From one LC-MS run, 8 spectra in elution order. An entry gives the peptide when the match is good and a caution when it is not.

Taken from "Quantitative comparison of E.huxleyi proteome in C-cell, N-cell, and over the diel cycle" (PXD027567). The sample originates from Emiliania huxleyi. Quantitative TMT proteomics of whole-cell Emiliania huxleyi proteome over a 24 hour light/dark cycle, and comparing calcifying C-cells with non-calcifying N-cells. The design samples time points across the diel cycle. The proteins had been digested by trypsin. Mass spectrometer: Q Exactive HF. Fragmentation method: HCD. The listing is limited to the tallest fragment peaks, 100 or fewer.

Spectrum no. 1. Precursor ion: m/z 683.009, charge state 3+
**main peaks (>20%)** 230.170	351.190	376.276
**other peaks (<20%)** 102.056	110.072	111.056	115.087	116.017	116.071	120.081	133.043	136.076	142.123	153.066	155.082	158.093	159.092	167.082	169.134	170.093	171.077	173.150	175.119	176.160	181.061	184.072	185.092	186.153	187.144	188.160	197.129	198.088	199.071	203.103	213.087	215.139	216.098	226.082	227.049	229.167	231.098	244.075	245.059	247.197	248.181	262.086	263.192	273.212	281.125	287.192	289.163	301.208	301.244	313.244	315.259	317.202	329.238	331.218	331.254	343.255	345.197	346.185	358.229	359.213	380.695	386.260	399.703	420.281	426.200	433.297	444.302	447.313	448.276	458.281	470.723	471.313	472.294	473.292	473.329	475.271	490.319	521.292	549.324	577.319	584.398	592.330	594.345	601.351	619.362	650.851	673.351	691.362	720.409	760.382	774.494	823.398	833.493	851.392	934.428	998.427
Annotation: {"y(1)": 376.276, "y(2)": 490.319, "y(3)": 619.362, "y(4)": 720.409, "y(5)": 833.493, "b(1)": 301.208, "b(2)": 448.276, "b(3)": 577.319, "b(4)": 691.362, "b(5)": 851.392, "b(6)": 998.427, "y(2)-NH3": 473.292, "y(3)-H2O": 601.351, "b(4)-H2O": 673.351, "b(6)-CH4SO": 934.428, "a(1)": 273.212, "a(2)": 420.281, "a(3)": 549.324, "a(5)": 823.398, "imm E": 102.056, "imm F": 120.081, "imm C(cam)": 133.043, "cleaved tag": 230.170}
Sequence: [TMT6plex]-AFENC[Carbamidomethyl]M[Oxidation]NTLTENK[TMT6plex] picked at isotope +1
Est. probability: 99%
Modified residues: a TMT 6/10/11-plex tag on the N-terminus, carbamidomethylation on C5, oxidation on M6 and a TMT 6/10/11-plex tag on K13
Calculated mass: 2044.9964 Da

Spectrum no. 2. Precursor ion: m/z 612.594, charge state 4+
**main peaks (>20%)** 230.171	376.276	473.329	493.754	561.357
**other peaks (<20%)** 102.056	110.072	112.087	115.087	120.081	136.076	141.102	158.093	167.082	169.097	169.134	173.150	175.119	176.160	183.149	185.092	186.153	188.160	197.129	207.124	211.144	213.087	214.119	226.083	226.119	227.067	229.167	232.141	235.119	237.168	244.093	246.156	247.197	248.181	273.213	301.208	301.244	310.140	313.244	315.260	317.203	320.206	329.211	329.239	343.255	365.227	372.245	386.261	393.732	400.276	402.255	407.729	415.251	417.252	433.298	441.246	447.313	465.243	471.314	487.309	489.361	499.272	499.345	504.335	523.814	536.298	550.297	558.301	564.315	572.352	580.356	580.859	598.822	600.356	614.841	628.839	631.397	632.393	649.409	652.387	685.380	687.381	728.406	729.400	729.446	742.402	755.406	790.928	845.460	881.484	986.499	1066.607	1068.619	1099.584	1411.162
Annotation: {"y(1)": 376.276, "y(2)": 504.335, "y(3)": 561.357, "y(4)": 632.393, "y(5)": 729.446, "y(5)(2+)": 365.227, "b(1)": 301.208, "b(2)": 372.245, "b(3)": 471.314, "b(4)": 600.356, "b(5)": 729.400, "b(8)(2+)": 564.315, "b(9)(2+)": 628.839, "b(10)(2+)": 685.380, "b(11)(2+)": 742.402, "b(12)(2+)": 790.928, "y(2)-NH3": 487.309, "a(1)": 273.213, "internal-PAG": 226.119, "imm E": 102.056, "imm H": 110.072, "imm R-NH3": 112.087, "cleaved tag": 230.171}
Sequence: [TMT6plex]-AAVEEIREELNPHPAGQK[TMT6plex] picked at isotope +1
Est. probability: 99%
Modified residues: a TMT 6/10/11-plex tag on the N-terminus and a TMT 6/10/11-plex tag on K18
Calculated mass: 2445.3382 Da

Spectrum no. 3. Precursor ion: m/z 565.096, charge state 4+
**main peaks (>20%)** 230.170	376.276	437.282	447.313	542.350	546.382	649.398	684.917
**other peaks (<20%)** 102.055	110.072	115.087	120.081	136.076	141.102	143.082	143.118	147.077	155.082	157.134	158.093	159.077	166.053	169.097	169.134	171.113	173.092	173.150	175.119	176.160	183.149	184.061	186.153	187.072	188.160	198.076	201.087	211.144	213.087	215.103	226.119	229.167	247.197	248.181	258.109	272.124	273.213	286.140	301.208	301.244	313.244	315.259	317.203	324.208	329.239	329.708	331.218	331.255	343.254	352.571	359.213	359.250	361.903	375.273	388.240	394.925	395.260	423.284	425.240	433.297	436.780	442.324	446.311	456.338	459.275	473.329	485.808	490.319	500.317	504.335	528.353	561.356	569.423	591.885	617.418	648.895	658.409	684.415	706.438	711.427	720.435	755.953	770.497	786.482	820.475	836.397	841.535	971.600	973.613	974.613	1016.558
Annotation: {"y(1)": 376.276, "y(2)": 447.313, "y(3)": 546.382, "y(4)": 617.418, "b(1)": 331.218, "b(2)": 388.240, "b(3)": 459.275, "b(5)(2+)": 437.282, "b(6)(2+)": 485.808, "b(7)(2+)": 542.350, "b(8)(2+)": 591.885, "b(9)(2+)": 649.398, "b(10)(2+)": 684.917, "b(11)(2+)": 720.435, "b(12)(2+)": 755.953, "b(13)(2+)": 820.475, "y(1)-NH3": 359.250, "b(11)-H2O(2+)": 711.427, "internal-AA-CO": 115.087, "internal-AA": 143.082, "internal-AV-CO": 143.118, "internal-DA-CO": 159.077, "internal-AV": 171.113, "internal-AE-CO": 173.092, "internal-PI-CO": 183.149, "internal-DA": 187.072, "internal-AE": 201.087, "internal-PI": 211.144, "internal-VD": 215.103, "internal-DAA": 258.109, "internal-AAE": 272.124, "internal-VDA": 286.140, "internal-PIVD": 425.240, "imm E": 102.055, "cleaved tag": 230.170}
Sequence: [TMT6plex]-TGAGK[TMT6plex]PIVDAAAEAVAK[TMT6plex] picked at isotope +1
Est. probability: 99%
Modified residues: a TMT 6/10/11-plex tag on the N-terminus, a TMT 6/10/11-plex tag on K5 and a TMT 6/10/11-plex tag on K17
Calculated mass: 2255.3458 Da

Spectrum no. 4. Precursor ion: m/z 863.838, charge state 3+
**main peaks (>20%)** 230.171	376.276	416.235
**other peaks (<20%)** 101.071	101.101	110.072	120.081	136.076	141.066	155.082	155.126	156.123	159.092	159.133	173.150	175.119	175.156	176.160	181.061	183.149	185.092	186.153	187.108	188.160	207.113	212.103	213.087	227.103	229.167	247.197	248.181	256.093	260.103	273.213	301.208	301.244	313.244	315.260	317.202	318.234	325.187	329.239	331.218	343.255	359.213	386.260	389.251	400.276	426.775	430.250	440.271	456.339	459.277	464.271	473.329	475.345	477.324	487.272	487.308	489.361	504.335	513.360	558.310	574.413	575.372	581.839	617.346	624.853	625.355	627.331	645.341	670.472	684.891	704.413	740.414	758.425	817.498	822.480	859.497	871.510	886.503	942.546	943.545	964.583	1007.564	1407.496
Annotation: {"y(1)": 376.276, "y(2)": 504.335, "y(3)": 575.372, "y(4)": 704.413, "y(5)": 817.498, "y(11)(2+)": 859.497, "b(1)": 301.208, "b(2)": 416.235, "b(3)": 487.272, "b(4)": 558.310, "b(5)": 645.341, "b(6)": 758.425, "b(7)": 871.510, "b(8)": 942.546, "b(13)(2+)": 886.503, "b(15)(2+)": 1007.564, "y(2)-NH3": 487.308, "b(5)-H2O": 627.331, "b(6)-H2O": 740.414, "a(1)": 273.213, "a(3)": 459.277, "a(5)": 617.346, "imm Q": 101.071, "cleaved tag": 230.171, "b(8) isotope": 943.545}
Sequence: [TMT6plex]-ADAASLIAQTNK[TMT6plex]ELEAQK[TMT6plex] picked at isotope +1
Est. probability: 99%
Modified residues: a TMT 6/10/11-plex tag on the N-terminus, a TMT 6/10/11-plex tag on K12 and a TMT 6/10/11-plex tag on K18
Calculated mass: 2587.4790 Da

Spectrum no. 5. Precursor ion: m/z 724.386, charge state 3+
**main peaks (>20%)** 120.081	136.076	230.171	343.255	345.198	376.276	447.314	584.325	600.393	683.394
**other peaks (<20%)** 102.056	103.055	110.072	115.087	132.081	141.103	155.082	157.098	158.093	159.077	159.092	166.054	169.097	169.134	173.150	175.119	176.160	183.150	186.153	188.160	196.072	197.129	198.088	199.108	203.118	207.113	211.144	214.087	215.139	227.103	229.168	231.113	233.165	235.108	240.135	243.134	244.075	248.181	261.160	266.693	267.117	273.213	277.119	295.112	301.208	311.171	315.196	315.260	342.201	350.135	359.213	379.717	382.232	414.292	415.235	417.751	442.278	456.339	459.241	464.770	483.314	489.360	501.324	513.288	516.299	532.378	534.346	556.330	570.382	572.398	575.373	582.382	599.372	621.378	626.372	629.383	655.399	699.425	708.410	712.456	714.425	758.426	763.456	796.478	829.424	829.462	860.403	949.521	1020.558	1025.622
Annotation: {"y(1)": 376.276, "y(2)": 447.314, "y(3)": 534.346, "y(4)": 621.378, "y(5)": 708.410, "b(1)": 301.208, "b(2)": 414.292, "b(3)": 501.324, "b(4)": 600.393, "b(5)": 763.456, "b(7)": 949.521, "b(8)": 1020.558, "b(3)-H2O": 483.314, "b(4)-H2O": 582.382, "a(1)": 273.213, "a(4)": 572.398, "internal-YAD": 350.135, "imm F": 120.081, "imm Y": 136.076, "cleaved tag": 230.171}
Sequence: [TMT6plex]-ALSVYADAFM[Oxidation]FSSSAK[TMT6plex] picked at isotope +2
Est. probability: 99%
Modified residues: a TMT 6/10/11-plex tag on the N-terminus, oxidation on M10 and a TMT 6/10/11-plex tag on K16
Calculated mass: 2168.1229 Da

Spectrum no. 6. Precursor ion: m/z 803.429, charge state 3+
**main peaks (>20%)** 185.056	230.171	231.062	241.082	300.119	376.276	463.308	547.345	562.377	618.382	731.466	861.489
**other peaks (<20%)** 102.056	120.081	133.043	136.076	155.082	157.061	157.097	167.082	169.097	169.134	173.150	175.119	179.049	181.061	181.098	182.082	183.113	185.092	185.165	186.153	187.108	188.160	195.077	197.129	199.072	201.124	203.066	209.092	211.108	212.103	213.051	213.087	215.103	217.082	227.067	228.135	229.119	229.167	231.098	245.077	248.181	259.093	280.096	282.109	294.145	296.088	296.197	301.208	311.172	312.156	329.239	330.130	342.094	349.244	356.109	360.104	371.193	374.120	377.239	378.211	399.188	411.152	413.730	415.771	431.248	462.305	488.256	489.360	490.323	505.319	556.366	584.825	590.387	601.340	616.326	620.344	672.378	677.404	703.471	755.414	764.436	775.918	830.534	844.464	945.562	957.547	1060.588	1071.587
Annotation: {"y(1)": 376.276, "y(2)": 463.308, "y(3)": 562.377, "y(4)": 677.404, "y(5)": 764.436, "y(6)": 861.489, "y(6)(2+)": 431.248, "b(1)": 377.239, "b(2)": 490.323, "b(3)": 547.345, "b(4)": 618.382, "b(5)": 731.466, "b(6)": 830.534, "b(7)": 945.562, "b(8)": 1060.588, "y(6)-NH3": 844.464, "y(8)-H2O": 1071.587, "a(1)": 349.244, "a(4)": 590.387, "a(5)": 703.471, "internal-PS-CO": 157.097, "internal-PS-H2O": 167.082, "internal-VS-H2O": 169.097, "internal-SD-H2O": 185.056, "internal-PS": 185.092, "internal-VS": 187.108, "internal-EV-CO": 201.124, "internal-SD": 203.066, "internal-EV-H2O": 211.108, "internal-VD": 215.103, "internal-DE-CO": 217.082, "internal-DE-H2O": 227.067, "internal-EV": 229.119, "internal-DD": 231.062, "internal-EE-CO": 231.098, "internal-EE-H2O": 241.082, "internal-DE": 245.077, "internal-EE": 259.093, "internal-PSD-H2O": 282.109, "internal-PSD": 300.119, "internal-VDD": 330.130, "internal-DDE-H2O": 342.094, "internal-DEE-H2O": 356.109, "internal-DDE": 360.104, "internal-DEE": 374.120, "internal-PSDV": 399.188, "imm E": 102.056, "imm F": 120.081, "cleaved tag": 230.171}
Sequence: [TMT6plex]-FLGALVDDEEVEPSDVSK[TMT6plex] picked at isotope +1
Est. probability: 99%
Modified residues: a TMT 6/10/11-plex tag on the N-terminus and a TMT 6/10/11-plex tag on K18
Calculated mass: 2406.2572 Da

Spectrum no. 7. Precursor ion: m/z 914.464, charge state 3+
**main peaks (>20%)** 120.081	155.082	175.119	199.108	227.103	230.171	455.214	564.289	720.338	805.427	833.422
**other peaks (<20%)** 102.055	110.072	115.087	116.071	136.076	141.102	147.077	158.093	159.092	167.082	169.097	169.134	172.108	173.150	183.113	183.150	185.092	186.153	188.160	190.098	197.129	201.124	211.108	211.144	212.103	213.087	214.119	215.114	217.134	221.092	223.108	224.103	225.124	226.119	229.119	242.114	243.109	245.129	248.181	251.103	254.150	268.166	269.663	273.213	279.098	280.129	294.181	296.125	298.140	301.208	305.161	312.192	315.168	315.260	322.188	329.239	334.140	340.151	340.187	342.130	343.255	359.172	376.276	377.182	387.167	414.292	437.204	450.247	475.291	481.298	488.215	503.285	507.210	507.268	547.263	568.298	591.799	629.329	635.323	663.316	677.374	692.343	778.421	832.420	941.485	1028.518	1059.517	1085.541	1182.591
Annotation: {"y(1)": 175.119, "y(2)": 322.188, "y(4)": 450.247, "y(5)": 507.268, "y(6)": 564.289, "y(7)": 677.374, "y(8)": 778.421, "y(9)": 941.485, "y(10)": 1028.518, "y(11)": 1085.541, "y(12)": 1182.591, "y(12)(2+)": 591.799, "b(1)": 343.255, "b(2)": 503.285, "b(3)": 663.316, "b(4)": 720.338, "b(5)": 833.422, "b(7)": 1059.517, "y(1)-NH3": 158.093, "y(2)-NH3": 305.161, "y(6)-NH3": 547.263, "y(17)-H2O(2+)": 832.420, "a(1)": 315.260, "a(2)": 475.291, "a(3)": 635.323, "a(4)": 692.343, "a(5)": 805.427, "internal-PGS-H2O": 224.103, "internal-APG": 226.119, "internal-PGS": 242.114, "internal-GGGA": 243.109, "internal-GLP": 268.166, "internal-LPE": 340.187, "internal-PEID": 455.214, "internal-PEIDL": 568.298, "imm E": 102.055, "imm F": 120.081, "imm Y": 136.076, "cleaved tag": 230.171}
Sequence: [TMT6plex]-LC[Carbamidomethyl]C[Carbamidomethyl]GLPEIDLSAPGSYTLGGGAFR picked at isotope +1
Est. probability: 99%
Modified residues: a TMT 6/10/11-plex tag on the N-terminus, carbamidomethylation on C2 and carbamidomethylation on C3
Calculated mass: 2739.3563 Da

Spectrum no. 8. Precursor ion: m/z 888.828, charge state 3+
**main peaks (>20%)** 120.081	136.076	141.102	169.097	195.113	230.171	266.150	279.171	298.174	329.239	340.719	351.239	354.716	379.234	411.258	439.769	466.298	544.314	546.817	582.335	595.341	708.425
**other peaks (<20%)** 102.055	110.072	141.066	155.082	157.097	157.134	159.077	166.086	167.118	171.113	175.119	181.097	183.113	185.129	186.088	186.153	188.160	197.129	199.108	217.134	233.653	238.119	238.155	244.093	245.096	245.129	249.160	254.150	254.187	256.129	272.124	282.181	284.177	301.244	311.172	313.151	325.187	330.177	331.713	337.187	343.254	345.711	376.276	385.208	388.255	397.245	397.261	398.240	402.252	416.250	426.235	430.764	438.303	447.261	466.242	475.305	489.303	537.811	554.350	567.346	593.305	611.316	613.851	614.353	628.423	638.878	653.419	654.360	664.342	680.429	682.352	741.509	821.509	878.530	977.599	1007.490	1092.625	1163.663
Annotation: {"y(1)": 166.086, "y(2)": 279.171, "y(4)": 447.261, "y(5)": 544.314, "b(1)": 329.239, "b(2)": 466.298, "b(2)(2+)": 233.653, "b(3)": 595.341, "b(3)(2+)": 298.174, "b(4)": 708.425, "b(4)(2+)": 354.716, "b(5)": 821.509, "b(5)(2+)": 411.258, "b(6)": 878.530, "b(6)(2+)": 439.769, "b(7)": 977.599, "b(7)(2+)": 489.303, "b(8)": 1092.625, "b(8)(2+)": 546.817, "b(9)": 1163.663, "b(9)(2+)": 582.335, "b(10)(2+)": 638.878, "b(4)-H2O(2+)": 345.711, "b(5)-H2O(2+)": 402.252, "b(6)-H2O(2+)": 430.764, "b(8)-H2O(2+)": 537.811, "a(1)": 301.244, "a(2)": 438.303, "a(3)": 567.346, "a(4)": 680.429, "internal-TG-H2O": 141.066, "internal-AP-CO": 141.102, "internal-GV": 157.097, "internal-AL-CO": 157.134, "internal-TG": 159.077, "internal-PP-CO": 167.118, "internal-AP": 169.097, "internal-LG": 171.113, "internal-PT-H2O": 181.097, "internal-AL": 185.129, "internal-GGA": 186.088, "internal-PP": 195.113, "internal-PT": 199.108, "internal-PTG-H2O": 238.119, "internal-PTG": 256.129, "internal-APP": 266.150, "internal-GVD": 272.124, "internal-PAI": 282.181, "internal-PTGG": 313.151, "internal-AAPP": 337.187, "internal-PPAI": 379.234, "internal-LGVD": 385.208, "internal-PTGGL": 426.235, "imm E": 102.055, "imm H": 110.072, "imm F": 120.081, "imm Y": 136.076, "cleaved tag": 230.171}
Sequence: [TMT6plex]-VHEILGVDALYPTGGLGGAAPPAIF
Est. probability: 50%
Other contenders: [TMT6plex]-VHELLGVDALYPTGGLGGAAPPAIF (confidence 50%)